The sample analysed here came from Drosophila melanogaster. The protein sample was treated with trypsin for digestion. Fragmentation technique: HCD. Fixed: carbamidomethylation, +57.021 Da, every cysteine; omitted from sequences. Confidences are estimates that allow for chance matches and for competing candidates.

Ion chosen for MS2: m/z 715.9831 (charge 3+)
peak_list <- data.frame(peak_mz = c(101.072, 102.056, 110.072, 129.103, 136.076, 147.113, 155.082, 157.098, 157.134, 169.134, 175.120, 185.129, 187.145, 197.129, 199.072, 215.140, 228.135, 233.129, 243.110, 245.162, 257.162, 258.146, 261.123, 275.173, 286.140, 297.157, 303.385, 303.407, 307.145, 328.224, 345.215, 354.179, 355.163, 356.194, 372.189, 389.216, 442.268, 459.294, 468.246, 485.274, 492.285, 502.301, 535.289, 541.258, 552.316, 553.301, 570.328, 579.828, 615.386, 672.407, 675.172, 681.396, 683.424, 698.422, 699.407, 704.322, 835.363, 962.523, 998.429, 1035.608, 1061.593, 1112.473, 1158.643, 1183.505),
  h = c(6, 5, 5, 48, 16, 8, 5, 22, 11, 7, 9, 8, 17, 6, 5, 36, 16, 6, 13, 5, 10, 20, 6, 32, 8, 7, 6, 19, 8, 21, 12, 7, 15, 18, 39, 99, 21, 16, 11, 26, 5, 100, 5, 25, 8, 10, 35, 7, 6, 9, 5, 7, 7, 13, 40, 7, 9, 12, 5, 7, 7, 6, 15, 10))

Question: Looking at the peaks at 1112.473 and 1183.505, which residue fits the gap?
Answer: The separation is 71.032, consistent with alanine (A) at residue mass 71.037.

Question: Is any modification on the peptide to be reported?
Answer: No, none to report.

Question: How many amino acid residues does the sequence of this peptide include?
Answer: The peptide has 18 residues.

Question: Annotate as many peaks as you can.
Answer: y(1) +K (147.113); y(2) +C (307.145); y(4) +PH (541.258); y(5) +Y (704.322); y(6) +M (835.363); y(7) +Y (998.429); y(8) +N (1112.473); y(9) +A (1183.505); b(2) +GV (157.098); b(3) +E (286.140); b(4)-H2O (355.163); a(2) (129.103); a(3) (258.146); int. GIAN (356.194); E immonium (102.056); H immonium (110.072); Y immonium (136.076)

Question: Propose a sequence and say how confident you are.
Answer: GVESPYCGIANYMYPHCK
Conf.: 0.99

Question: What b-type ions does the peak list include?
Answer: b2 and b3.

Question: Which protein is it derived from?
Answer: Probable malonyl-CoA-acyl carrier protein transacylase, mitochondrial (beg, Q8T3L6), residues 224 to 241.

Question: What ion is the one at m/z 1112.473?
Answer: That peak, m/z 1112.473, is y(8): the last 8 residues (NYMYPHCK), charge 1+.